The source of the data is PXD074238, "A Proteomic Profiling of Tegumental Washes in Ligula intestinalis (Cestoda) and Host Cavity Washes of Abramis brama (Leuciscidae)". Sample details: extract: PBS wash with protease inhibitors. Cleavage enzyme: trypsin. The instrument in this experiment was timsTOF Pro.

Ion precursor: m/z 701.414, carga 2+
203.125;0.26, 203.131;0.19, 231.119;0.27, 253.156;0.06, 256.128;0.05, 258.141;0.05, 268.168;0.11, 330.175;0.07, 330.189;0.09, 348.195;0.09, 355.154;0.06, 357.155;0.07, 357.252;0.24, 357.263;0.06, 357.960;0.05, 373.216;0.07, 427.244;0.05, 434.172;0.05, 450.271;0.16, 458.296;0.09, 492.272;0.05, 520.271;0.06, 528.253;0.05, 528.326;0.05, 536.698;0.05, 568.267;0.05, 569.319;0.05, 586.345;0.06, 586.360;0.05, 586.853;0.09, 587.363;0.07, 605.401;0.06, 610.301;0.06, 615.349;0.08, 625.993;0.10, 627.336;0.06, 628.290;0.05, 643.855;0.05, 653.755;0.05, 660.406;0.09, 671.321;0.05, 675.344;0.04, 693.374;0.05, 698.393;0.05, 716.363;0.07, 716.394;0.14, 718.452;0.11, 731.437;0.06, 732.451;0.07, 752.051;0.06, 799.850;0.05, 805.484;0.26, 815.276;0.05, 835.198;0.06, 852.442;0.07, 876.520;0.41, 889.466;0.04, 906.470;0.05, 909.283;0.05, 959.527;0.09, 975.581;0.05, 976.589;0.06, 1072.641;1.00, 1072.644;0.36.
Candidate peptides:
1) MVVPVASLFTPLK (99%)
Mods: none | Chemical formula: C67H112N14O16S | Share of listed intensity explained: 49% | Bonds covered: 8 of 12 | Neutral mass: 1400.813 Da | Stretches of unproven order: M1-V2, L8-F9, P11-K13
Peak annotations: 357.252 -> y3, 458.296 -> y4, 718.452 -> y6, 805.484 -> y7, 876.520 -> y8, 975.581 -> y9, 1072.641 -> y10, 586.360 -> y11(2+), 231.119 -> b2, 330.189 -> b3, 427.244 -> b4, 587.363 -> y5-18, 203.125 -> a2, 268.168 -> PVA internal, 348.195 -> SLF internal, 615.349 -> PVASLF internal